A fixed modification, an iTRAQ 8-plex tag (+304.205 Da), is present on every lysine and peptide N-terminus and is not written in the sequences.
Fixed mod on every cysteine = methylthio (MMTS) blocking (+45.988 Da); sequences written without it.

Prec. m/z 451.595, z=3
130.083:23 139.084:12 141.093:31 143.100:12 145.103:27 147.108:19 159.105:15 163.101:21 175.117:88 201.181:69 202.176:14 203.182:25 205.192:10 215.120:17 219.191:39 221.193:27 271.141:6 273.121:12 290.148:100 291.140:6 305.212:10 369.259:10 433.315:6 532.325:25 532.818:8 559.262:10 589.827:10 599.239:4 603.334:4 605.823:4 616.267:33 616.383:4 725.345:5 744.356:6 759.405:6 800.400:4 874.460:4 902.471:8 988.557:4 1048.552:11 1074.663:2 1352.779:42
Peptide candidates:
1. KGGPDDR, likely, 80%
2. none of these, long shot, 20%
Neutral mass: 1351.763 Da
Annotation: y1 175.117; y2 290.148; y6 616.267; b1^2 369.259; b5^2 532.325; b6^2 589.827; y2-17 273.121; y6-17 599.239; precursor 1352.779; intact tag 305.212

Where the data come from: Source species: Homo sapiens. Recorded for this sample: strain: Calu-3; material: cells. Cleaved with trypsin. Acquisition was done on TripleTOF 5600.